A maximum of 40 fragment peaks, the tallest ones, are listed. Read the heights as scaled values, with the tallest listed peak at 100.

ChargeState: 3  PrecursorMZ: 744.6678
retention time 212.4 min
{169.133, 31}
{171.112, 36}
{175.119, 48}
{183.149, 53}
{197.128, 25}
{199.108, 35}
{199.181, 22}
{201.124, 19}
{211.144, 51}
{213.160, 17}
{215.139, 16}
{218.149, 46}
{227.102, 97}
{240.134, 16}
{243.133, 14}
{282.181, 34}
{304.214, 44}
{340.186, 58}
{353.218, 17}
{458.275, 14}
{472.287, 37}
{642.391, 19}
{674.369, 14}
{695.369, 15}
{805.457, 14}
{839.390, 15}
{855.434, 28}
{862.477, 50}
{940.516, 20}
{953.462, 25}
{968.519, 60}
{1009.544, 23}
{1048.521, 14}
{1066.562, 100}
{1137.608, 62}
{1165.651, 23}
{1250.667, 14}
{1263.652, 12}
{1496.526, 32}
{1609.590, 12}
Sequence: GLIPEIIGDC(+58.01)C(+58.01)YEEYKDR (75%) / other (25%)
Observed mass: 2230.982 Da
Fragment assignments:
171.112  b(2)+
175.119  y(1)+
839.390  y(6)+
1496.526  y(11)+
1609.590  y(12)+

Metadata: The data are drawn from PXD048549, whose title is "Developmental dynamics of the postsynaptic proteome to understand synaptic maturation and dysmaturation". Species in the dataset: Callithrix jacchus and Mus musculus. Experimental condition: health: normal; time: adult; extract: postsynaptic density fraction. The peptides result from digestion with trypsin. Measured on Q Exactive HF-X (HCD).